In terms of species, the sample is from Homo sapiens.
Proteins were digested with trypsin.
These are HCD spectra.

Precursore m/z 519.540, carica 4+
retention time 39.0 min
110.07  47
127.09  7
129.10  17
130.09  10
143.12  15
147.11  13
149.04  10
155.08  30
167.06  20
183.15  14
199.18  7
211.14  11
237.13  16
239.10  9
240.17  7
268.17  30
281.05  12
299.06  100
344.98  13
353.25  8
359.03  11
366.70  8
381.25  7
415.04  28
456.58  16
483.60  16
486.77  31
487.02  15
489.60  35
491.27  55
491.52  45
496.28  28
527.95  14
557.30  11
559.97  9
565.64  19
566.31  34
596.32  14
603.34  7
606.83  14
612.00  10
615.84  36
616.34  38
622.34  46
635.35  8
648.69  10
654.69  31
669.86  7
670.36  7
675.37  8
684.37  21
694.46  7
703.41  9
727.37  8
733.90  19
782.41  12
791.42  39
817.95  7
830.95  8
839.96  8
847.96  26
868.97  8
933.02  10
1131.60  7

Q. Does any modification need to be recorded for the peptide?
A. No, there is none to report.

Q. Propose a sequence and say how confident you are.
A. LPGLIDVHVHLREPGGTHK
P(correct): 90%
Competing matches: none found

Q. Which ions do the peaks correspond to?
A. 110.07 -> immonium H; 127.09 -> internal PG-CO; 129.10 -> y1-H2O; 130.09 -> y1-NH3; 147.11 -> y1; 155.08 -> internal PG; 183.15 -> a2; 211.14 -> b2; 237.13 -> internal VH; 240.17 -> a3; 268.17 -> b3; 353.25 -> a4; 381.25 -> b4; 456.58 -> y12+++; 489.60 -> y13+++; 491.27 -> y18++++; 491.52 -> y18++++ iso1; 496.28 -> internal PGLID; 527.95 -> y14+++; 557.30 -> y10-H2O++; 565.64 -> y15+++; 566.31 -> y10++; 596.32 -> y6; 603.34 -> y16+++; 606.83 -> y11-H2O++; 615.84 -> y11++; 616.34 -> y11++ iso1; 622.34 -> y17+++; 654.69 -> y18+++; 675.37 -> y12-H2O++; 684.37 -> y12++; 733.90 -> y13++; 782.41 -> y14-H2O++; 791.42 -> y14++; 847.96 -> y15++; 933.02 -> y17++; 1131.60 -> y10